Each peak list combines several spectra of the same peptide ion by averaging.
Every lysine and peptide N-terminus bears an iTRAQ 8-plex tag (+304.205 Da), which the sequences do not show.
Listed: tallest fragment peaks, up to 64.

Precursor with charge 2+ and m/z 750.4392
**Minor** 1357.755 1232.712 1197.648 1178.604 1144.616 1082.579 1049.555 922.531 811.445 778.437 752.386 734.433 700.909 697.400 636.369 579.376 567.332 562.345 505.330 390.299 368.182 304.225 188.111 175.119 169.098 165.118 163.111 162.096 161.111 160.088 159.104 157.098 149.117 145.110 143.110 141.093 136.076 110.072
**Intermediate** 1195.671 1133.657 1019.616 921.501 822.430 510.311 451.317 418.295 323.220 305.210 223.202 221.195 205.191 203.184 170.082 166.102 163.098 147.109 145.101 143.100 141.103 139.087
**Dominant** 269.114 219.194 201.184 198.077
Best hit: LSMDAVQK, 99%
Modified residues: only the fixed ones; Residues the ladder does not order: D4-A5
Fragment matches: y1 451.32, y2 579.38, y7 1082.58, b1 418.30, b2 505.33, b3 636.37, b5 822.43, b6 921.50, b7 1049.56, y2-NH3 562.35, a1 390.30, tag ion 305.21

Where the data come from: The sample analysed here came from Escherichia coli. Precursor fragmentation: HCD.